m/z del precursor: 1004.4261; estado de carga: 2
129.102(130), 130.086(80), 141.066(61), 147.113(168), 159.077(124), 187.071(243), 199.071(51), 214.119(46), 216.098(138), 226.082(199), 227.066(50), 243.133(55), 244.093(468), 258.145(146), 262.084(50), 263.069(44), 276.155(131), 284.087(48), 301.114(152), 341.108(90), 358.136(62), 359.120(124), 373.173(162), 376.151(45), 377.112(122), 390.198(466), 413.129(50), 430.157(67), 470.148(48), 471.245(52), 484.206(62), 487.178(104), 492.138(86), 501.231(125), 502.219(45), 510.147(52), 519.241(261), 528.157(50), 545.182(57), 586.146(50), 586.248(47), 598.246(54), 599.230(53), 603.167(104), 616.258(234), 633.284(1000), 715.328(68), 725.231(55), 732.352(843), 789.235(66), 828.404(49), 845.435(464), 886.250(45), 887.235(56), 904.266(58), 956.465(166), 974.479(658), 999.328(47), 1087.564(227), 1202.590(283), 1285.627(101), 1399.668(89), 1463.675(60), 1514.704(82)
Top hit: GENEDNM[Oxidation]DIEIVNENEK
How sure: 0.99
Not ruled out: none close
Elemental formula: C79H126N22O37S | Monoisotopic mass: 2006.8375 Da | Precursor error: +0.1 ppm | Matched intensity: 91% | Observed mass: 2006.838 Da
Matched peaks: y5 633.284, y6 732.352, y8 974.479, int(EN) 244.093, y3 390.198, y7 845.435, y10 1202.590, y4 519.241, b2 187.071, y5-NH3 616.258, y9 1087.564, int(EN-H2O) 226.082, y1 147.113, y8-H2O 956.465, y3-NH3 373.173, b3 301.114, y2-H2O 258.145, int(EN-CO) 216.098, y2 276.155, y1-H2O 129.102, y4-H2O 501.231, a2 159.077, int(NED) 359.120, int(DNM[Oxidation]) 377.112, int(NENE) 487.178, y11-CH4SO 1285.627, int(NED-H2O) 341.108, y12-CH4SO 1399.668, int(DNM[Oxidation]D) 492.138, y13-CH4SO 1514.704, y1-NH3 130.086, y6-NH3 715.328, b4 430.157, b7-NH3 789.235, int(NEN) 358.136, y12 1463.675, b8-NH3 904.266, b5 545.182, int(IE) 243.133, int(DIEI) 471.245, int(NM[Oxidation]) 262.084, b5-NH3 528.157, b4-NH3 413.129, y7-NH3 828.404, b3-NH3 284.087, int(VN) 214.119, y4-NH3 502.219, int(M[Oxidation]DI) 376.151, int(M[Oxidation]D) 263.069

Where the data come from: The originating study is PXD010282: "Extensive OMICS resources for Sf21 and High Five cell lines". The study covers Spodoptera frugiperda and Trichoplusia ni. Protease used: trypsin. The software merged each recognised isotope cluster into one peak at charge 1.